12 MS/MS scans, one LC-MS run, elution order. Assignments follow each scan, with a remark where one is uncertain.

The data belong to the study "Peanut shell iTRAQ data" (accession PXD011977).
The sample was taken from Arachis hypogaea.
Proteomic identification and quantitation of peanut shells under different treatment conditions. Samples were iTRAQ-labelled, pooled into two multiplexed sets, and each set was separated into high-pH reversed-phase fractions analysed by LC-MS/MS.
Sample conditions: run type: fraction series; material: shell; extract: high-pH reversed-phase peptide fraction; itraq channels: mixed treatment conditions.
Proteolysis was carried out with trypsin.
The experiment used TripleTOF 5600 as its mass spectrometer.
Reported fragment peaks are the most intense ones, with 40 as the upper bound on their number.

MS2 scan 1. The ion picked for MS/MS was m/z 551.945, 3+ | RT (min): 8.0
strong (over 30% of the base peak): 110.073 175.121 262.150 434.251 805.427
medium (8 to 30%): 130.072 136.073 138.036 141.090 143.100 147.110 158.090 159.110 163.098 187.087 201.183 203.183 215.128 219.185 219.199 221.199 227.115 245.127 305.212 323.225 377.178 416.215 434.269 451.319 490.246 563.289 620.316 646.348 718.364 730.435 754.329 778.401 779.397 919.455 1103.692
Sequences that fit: {"[+304.2054]-EETNASVELN[+0.9840]SR": "very strong"}
Modified residues: an iTRAQ 8-plex tag on the N-terminus and deamidation on N10; Calculated monoisotopic mass: 1652.8160 Da; Backbone bonds with an ion: 7 of 11; Residues whose order the peaks leave open: T3-N4, A5-S6, V7-L9
Fragment assignments:
| m/z | ion |
|---|---|
| 175.121 | y1 |
| 262.150 | y2 |
| 377.178 | y3 |
| 718.364 | y6 |
| 434.251 | b1 |
| 563.289 | b2 |
| 778.401 | b4 |
| 158.090 | y1-NH3 |
| 245.127 | y2-NH3 |
| 305.212 | whole tag |

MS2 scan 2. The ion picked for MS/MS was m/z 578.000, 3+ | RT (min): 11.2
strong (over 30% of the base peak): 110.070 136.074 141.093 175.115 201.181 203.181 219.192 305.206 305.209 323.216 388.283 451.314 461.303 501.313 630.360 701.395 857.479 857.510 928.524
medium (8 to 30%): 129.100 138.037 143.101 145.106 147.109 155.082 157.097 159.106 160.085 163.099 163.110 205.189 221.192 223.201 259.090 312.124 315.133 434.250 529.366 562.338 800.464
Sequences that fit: {"LK[+304.2054]EEAGVAENVIR": "very strong"}
Modified residues: an iTRAQ 8-plex tag on K2; Calculated monoisotopic mass: 1730.9834 Da; Backbone bonds with an ion: 6 of 12; Residues whose order the peaks leave open: L1-E4, N10-R13
Fragment assignments:
| m/z | ion |
|---|---|
| 501.313 | y4 |
| 630.360 | y5 |
| 701.395 | y6 |
| 800.464 | y7 |
| 857.479 | y8 |
| 928.524 | y9 |
| 529.366 | b2-NH3 |
| 857.510 | b5-H2O |
| 315.133 | int AEN |

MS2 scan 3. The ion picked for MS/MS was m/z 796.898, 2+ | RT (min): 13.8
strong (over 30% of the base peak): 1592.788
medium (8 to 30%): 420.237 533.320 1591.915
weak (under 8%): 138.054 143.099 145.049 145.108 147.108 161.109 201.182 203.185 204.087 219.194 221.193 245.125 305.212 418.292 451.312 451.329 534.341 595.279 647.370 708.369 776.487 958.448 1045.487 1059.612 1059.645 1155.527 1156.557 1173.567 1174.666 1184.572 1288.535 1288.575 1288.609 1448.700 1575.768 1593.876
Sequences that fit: {"[+304.2054]-DQSSYLQ[+0.9840]GFSR": "strong"}
Modified residues: an iTRAQ 8-plex tag on the N-terminus and deamidation on Q7; Calculated monoisotopic mass: 1591.7785 Da; Backbone bonds with an ion: 6 of 10; Residues whose order the peaks leave open: S4-Y5, Q7-G8, F9-R11
Fragment assignments:
| m/z | ion |
|---|---|
| 595.279 | y5 |
| 708.369 | y6 |
| 958.448 | y8 |
| 1045.487 | y9 |
| 1173.567 | y10 |
| 420.237 | b1 |
| 1184.572 | b8 |
| 245.125 | y2-NH3 |
| 1155.527 | y10-H2O |
| 1592.788 | parent |
| 305.212 | whole tag |

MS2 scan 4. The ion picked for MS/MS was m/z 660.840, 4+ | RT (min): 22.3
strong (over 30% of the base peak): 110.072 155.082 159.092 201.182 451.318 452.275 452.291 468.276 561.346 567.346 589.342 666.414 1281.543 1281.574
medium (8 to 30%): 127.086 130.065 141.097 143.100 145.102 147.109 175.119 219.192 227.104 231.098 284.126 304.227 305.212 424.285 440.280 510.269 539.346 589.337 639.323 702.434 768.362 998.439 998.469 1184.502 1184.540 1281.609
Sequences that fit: {"[+304.2054]-YVVWSN[+0.9840]GPETEQPGPENK[+304.2054]": "very weak"}
Fragment assignments:
| m/z | ion |
|---|---|
| 451.318 | y1 |
| 468.276 | b1 |
| 567.346 | b2 |
| 666.414 | b3 |
| 440.280 | a1 |
| 539.346 | a2 |
| 284.126 | int GPE |
| 159.092 | Imm-W |
| 305.212 | whole tag |

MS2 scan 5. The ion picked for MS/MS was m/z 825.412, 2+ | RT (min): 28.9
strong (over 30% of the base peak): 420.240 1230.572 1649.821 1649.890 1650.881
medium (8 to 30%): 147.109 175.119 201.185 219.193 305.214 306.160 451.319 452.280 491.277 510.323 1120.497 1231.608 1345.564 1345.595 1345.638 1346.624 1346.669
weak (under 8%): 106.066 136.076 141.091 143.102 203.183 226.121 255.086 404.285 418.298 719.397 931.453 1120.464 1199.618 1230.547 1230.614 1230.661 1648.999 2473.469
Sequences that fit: {"[+304.2054]-N[+0.9840]AVEAYVYEMR": "strong"}
Modified residues: an iTRAQ 8-plex tag on the N-terminus and deamidation on N1; Calculated monoisotopic mass: 1648.8074 Da; Backbone bonds with an ion: 4 of 10; Residues whose order the peaks leave open: V3-E9
Fragment assignments:
| m/z | ion |
|---|---|
| 175.119 | y1 |
| 306.160 | y2 |
| 420.240 | b1 |
| 491.277 | b2 |
| 1649.821 | parent |
| 136.076 | Imm-Y |
| 305.214 | whole tag |

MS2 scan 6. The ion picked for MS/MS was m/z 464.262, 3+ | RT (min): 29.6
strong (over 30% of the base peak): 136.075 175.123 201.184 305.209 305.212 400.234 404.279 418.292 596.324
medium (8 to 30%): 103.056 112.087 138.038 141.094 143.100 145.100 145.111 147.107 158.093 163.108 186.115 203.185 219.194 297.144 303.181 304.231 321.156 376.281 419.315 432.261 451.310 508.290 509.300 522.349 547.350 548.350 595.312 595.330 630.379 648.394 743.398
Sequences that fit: {"[+304.2054]-LETFSAVYR isolated at M+1": "very strong"}
Modified residues: an iTRAQ 8-plex tag on the N-terminus; Calculated monoisotopic mass: 1388.7607 Da; Backbone bonds with an ion: 5 of 8; Protein's organism: Arachis hypogaea; Residues whose order the peaks leave open: A6-R9
Fragment assignments:
| m/z | ion |
|---|---|
| 508.290 | y4 |
| 595.312 | y5 |
| 418.292 | b1 |
| 547.350 | b2 |
| 648.394 | b3 |
| 158.093 | y1-NH3 |
| 321.156 | y2-NH3 |
| 630.379 | b3-H2O |
| 112.087 | Imm-R-NH3 |
| 136.075 | Imm-Y |
| 305.212 | whole tag |
| 548.350 | b2 M+1 |

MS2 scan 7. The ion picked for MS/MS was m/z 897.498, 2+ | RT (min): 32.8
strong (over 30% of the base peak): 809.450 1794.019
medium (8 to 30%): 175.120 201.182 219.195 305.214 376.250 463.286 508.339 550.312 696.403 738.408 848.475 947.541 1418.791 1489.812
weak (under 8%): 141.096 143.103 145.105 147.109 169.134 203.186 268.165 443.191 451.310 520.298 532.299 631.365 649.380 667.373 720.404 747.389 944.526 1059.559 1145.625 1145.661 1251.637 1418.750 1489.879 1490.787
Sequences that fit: {"[+304.2054]-ASSVAQVVTTLQ[+0.9840]ER": "moderate"}
Fragment assignments:
| m/z | ion |
|---|---|
| 175.120 | y1 |
| 1145.625 | y10 |
| 1418.750 | y13 |
| 376.250 | b1 |
| 463.286 | b2 |
| 550.312 | b3 |
| 649.380 | b4 |
| 848.475 | b6 |
| 947.541 | b7 |
| 532.299 | b3-H2O |
| 631.365 | b4-H2O |
| 305.214 | whole tag |

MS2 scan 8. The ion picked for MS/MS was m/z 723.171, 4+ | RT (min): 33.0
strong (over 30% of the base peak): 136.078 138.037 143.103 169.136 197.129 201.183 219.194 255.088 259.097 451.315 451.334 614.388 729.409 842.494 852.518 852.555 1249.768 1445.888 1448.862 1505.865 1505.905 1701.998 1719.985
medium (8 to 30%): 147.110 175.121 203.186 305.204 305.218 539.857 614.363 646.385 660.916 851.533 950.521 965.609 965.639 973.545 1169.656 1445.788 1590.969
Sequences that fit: {"[+304.2054]-K[+304.2054]DLIGNAQGLTPVMLDYK[+304.2054] isolated at M+1": "strong"}
Modified residues: an iTRAQ 8-plex tag on the N-terminus, an iTRAQ 8-plex tag on K1 and an iTRAQ 8-plex tag on K18; Calculated monoisotopic mass: 2887.6609 Da; Backbone bonds with an ion: 13 of 17; Protein's organism: Arachis hypogaea; Residues whose order the peaks leave open: K1-D2, G5-N6, L10-T11, P12-V13
Fragment assignments:
| m/z | ion |
|---|---|
| 451.315 | y1 |
| 614.388 | y2 |
| 729.409 | y3 |
| 842.494 | y4 |
| 973.545 | y5 |
| 1169.656 | y7 |
| 852.555 | b2 |
| 965.639 | b3 |
| 539.857 | b4²⁺ |
| 1249.768 | b6 |
| 660.916 | b7²⁺ |
| 1448.862 | b8 |
| 1505.905 | b9 |
| 1701.998 | b11-H2O |
| 197.129 | int PV |
| 136.078 | Imm-Y |

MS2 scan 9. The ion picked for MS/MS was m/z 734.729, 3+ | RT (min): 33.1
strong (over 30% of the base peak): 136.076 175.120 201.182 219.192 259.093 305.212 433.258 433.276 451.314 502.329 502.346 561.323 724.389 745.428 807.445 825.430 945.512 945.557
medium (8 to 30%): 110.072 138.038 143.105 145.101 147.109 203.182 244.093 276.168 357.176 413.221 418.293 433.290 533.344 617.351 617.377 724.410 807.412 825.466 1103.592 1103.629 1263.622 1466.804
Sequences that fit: {"[+304.2054]-QQYTLC[+57.0215]SASLQDIITR isolated at M+1": "very strong"}
Modified residues: an iTRAQ 8-plex tag on the N-terminus and carbamidomethylation on C6; Calculated monoisotopic mass: 2200.1465 Da; Backbone bonds with an ion: 12 of 15; Residues whose order the peaks leave open: S7-A8, S9-L10
Fragment assignments:
| m/z | ion |
|---|---|
| 175.120 | y1 |
| 276.168 | y2 |
| 502.329 | y4 |
| 617.351 | y5 |
| 745.428 | y6 |
| 945.512 | y8 |
| 1103.592 | y10 |
| 1263.622 | y11 |
| 433.276 | b1 |
| 561.323 | b2 |
| 724.389 | b3 |
| 825.430 | b4 |
| 807.445 | b4-H2O |
| 533.344 | a2 |
| 357.176 | int LQD |
| 136.076 | Imm-Y |
| 305.212 | whole tag |

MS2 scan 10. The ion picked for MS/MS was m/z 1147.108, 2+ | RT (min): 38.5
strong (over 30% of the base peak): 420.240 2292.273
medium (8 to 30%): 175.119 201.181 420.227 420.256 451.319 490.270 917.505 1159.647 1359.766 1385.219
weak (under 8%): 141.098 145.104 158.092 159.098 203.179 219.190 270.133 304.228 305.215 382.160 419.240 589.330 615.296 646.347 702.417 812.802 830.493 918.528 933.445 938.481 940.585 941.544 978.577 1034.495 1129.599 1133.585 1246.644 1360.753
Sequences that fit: {"[+304.2054]-DPETGETVLESGALVLSDR isolated at M+1": "very strong"}
Modified residues: an iTRAQ 8-plex tag on the N-terminus; Calculated monoisotopic mass: 2291.1799 Da; Backbone bonds with an ion: 11 of 18; Residues whose order the peaks leave open: P2-E3, T4-E6, S11-A13, L16-D18
Fragment assignments:
| m/z | ion |
|---|---|
| 175.119 | y1 |
| 490.270 | y4 |
| 589.330 | y5 |
| 702.417 | y6 |
| 917.505 | y9 |
| 1159.647 | y11 |
| 1359.766 | y13 |
| 420.240 | b1 |
| 646.347 | b3 |
| 933.445 | b6 |
| 1034.495 | b7 |
| 1133.585 | b8 |
| 1246.644 | b9 |
| 158.092 | y1-NH3 |
| 305.215 | whole tag |

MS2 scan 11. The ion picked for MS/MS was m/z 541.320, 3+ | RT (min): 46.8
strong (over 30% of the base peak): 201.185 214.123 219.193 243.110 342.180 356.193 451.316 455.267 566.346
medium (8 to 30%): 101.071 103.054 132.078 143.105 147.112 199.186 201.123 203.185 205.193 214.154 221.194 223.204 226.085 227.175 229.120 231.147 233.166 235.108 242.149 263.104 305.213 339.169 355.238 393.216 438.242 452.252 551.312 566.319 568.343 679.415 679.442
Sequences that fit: {"VNQLIIDFLDK[+304.2054]": "very strong"}
Modified residues: an iTRAQ 8-plex tag on K11; Calculated monoisotopic mass: 1620.9394 Da; Backbone bonds with an ion: 7 of 10; Residues whose order the peaks leave open: V1-N2, I6-F8
Fragment assignments:
| m/z | ion |
|---|---|
| 451.316 | y1 |
| 566.346 | y2 |
| 679.442 | y3 |
| 214.123 | b2 |
| 342.180 | b3 |
| 455.267 | b4 |
| 568.343 | b5 |
| 438.242 | b4-NH3 |
| 551.312 | b5-NH3 |
| 201.123 | int ID-CO |
| 229.120 | int ID |
| 235.108 | int DF-CO |
| 243.110 | int NQ |
| 263.104 | int DF |
| 355.238 | int QLI |
| 101.071 | Imm-Q |
| 305.213 | whole tag |

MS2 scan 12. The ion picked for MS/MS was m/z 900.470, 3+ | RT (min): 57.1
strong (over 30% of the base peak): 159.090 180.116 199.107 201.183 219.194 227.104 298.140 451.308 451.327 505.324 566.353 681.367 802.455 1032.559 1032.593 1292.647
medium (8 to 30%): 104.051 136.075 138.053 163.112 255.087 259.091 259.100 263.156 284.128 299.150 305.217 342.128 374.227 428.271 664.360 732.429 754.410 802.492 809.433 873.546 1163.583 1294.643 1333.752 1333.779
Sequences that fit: {"[+304.2054]-SLPEAVMMMIPEAWQN[+0.9840]DK[+304.2054]": "strong"}
Modified residues: an iTRAQ 8-plex tag on the N-terminus, deamidation on N16 and an iTRAQ 8-plex tag on K18; Calculated monoisotopic mass: 2698.3630 Da; Backbone bonds with an ion: 10 of 17; Residues whose order the peaks leave open: S1-L2, P3-A5, V6-M7, P11-W14
Fragment assignments:
| m/z | ion |
|---|---|
| 451.327 | y1 |
| 566.353 | y2 |
| 681.367 | y3 |
| 809.433 | y4 |
| 1292.647 | y8 |
| 505.324 | b2 |
| 802.455 | b5 |
| 1032.559 | b7 |
| 1163.583 | b8 |
| 1294.643 | b9 |
| 298.140 | int PEA |
| 104.051 | Imm-M |
| 159.090 | Imm-W |